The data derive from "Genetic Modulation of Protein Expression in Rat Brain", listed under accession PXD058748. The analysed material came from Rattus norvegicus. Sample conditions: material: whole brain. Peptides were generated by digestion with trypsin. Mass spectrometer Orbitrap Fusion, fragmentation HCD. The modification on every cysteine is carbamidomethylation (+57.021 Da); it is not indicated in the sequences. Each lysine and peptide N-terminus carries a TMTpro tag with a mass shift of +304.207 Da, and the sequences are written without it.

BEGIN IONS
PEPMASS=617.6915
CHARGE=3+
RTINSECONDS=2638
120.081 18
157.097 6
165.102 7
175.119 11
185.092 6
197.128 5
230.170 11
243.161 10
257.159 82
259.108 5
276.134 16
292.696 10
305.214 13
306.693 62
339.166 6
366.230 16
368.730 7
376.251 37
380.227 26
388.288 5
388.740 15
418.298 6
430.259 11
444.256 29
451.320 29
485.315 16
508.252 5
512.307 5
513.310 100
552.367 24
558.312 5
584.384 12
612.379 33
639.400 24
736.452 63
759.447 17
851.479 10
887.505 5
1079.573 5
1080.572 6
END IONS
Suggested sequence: AHVFQIDPSTK
Match confidence: near certain, 99%
Also possible: none
Modified residues: only the fixed ones | Precursor error: -1.1 ppm | Backbone bonds with an ion: 10 of 10 | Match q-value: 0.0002 | Source protein: Homer protein homolog 2 (Homer2, O88801) | Residues: 11-21 | Protein's organism: Rattus norvegicus | Observed mass: 1850.053 Da | Order taken from the database: none
Labelled peaks: Imm-F at 120.081, int PS-CO at 157.097, int PS at 185.092, b2++ at 257.159, int FQ at 276.134, cleaved tag at 305.214, b3++ at 306.693, y4++ at 368.730, b1 at 376.251, b4++ at 380.227, b5++ at 444.256, y1 at 451.320, a2 at 485.315, b2 at 513.310, y2 at 552.367, b7++ at 558.312, a3 at 584.384, b3 at 612.379, y3 at 639.400, y4 at 736.452, b4 at 759.447, y5 at 851.479, b5 at 887.505